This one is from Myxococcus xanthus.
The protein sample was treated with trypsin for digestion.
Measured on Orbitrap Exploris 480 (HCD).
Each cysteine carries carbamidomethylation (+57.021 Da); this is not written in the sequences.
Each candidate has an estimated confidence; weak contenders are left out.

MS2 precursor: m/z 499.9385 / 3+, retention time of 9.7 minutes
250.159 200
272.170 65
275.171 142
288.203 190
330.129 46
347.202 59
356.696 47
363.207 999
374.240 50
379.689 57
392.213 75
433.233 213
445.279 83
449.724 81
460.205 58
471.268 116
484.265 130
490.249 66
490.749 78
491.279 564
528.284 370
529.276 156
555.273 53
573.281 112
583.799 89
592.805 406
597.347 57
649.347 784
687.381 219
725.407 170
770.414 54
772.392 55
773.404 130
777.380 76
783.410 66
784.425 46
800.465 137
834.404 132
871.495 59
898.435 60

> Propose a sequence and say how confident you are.
- TVIESKDPEARPR, 0.99

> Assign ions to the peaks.
363.207: y6^2; 649.347: y11^2; 592.805: y10^2; 528.284: y9^2; 433.233: y11^3; 250.159: y4^2; 725.407: y6; 773.404: b7; 583.799: y10-H2O^2; 272.170: y2; 460.205: internal ESKD
Apparently also in the isolation window: QAINQAVGAK [z=2] - 275.171: y3; 374.240: y4; 445.279: y5; 687.381: y7; 800.465: y8; 871.495: y9